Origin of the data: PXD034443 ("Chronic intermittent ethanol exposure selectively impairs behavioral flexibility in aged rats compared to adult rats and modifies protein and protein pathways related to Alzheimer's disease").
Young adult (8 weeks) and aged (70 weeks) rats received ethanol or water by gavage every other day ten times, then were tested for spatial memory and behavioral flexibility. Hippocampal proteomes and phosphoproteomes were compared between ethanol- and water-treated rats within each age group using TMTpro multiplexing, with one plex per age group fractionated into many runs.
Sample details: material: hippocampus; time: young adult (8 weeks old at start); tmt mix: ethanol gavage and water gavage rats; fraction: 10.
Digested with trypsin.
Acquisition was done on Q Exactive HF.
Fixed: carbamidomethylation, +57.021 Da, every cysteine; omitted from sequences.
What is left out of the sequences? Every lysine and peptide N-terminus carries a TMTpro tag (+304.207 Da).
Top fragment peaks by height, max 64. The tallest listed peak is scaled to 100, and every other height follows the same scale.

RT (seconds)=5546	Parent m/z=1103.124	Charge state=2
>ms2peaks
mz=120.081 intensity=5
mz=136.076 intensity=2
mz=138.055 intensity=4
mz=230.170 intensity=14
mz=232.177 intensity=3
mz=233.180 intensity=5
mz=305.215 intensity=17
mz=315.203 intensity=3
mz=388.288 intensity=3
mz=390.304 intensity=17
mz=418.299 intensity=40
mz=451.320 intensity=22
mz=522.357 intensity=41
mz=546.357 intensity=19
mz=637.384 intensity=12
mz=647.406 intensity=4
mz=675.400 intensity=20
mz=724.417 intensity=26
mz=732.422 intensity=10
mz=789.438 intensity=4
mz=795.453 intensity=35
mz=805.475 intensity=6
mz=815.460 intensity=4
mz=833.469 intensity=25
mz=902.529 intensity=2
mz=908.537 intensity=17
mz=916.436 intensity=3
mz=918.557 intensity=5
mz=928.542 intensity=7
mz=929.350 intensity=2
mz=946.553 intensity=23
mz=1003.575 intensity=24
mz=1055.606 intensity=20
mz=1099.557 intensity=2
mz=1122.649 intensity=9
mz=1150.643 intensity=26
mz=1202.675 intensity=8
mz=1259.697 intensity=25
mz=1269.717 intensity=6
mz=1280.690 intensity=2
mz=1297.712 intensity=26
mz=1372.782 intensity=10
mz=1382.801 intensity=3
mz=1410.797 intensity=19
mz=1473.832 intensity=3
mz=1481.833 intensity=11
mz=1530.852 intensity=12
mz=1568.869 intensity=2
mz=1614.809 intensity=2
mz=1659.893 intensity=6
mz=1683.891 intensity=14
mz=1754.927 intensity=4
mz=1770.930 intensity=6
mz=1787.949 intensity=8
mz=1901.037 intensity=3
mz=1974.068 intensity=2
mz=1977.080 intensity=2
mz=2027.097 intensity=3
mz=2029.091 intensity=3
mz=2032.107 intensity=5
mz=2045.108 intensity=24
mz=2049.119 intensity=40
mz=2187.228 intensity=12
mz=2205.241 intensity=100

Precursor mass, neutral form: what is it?
From (m/z − 1.00728) × 2 we get 2204.233 Da.

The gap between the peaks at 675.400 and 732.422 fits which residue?
With a residue mass of 57.021, glycine (G) matches the gap of 57.022.

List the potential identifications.
IQEGTLGFFIASDAK
Certainty: 0.99

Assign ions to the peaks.
451.32 y1; 522.36 y2; 637.38 y3; 724.42 y4; 795.45 y5; 908.54 y6; 1055.61 y7; 1202.68 y8; 1259.70 y9; 1372.78 y10; 1473.83 y11; 1530.85 y12; 1659.89 y13; 1787.95 y14; 418.30 b1; 546.36 b2; 675.40 b3; 732.42 b4; 833.47 b5; 946.55 b6; 1003.58 b7; 1150.64 b8; 1297.71 b9; 1410.80 b10; 1481.83 b11; 1568.87 b12; 1683.89 b13; 1754.93 b14; 1770.93 y14-NH3; 815.46 b5-H2O; 928.54 b6-H2O; 1280.69 b9-NH3; 390.30 a1; 647.41 a3; 805.48 a5; 918.56 a6; 1122.65 a8; 1269.72 a9; 1382.80 a10; 2205.24 precursor; 120.08 Imm-F; 305.22 intact tag

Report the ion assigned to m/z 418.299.
Identity of m/z 418.299: b1 - the first residue (I), charge 1+.

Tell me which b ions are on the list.
b1, b2, b3, b4, b5, b6, b7, b8, b9, b10, b11, b12, b13 and b14.

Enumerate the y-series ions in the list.
y1, y2, y3, y4, y5, y6, y7, y8, y9, y10, y11, y12, y13 and y14.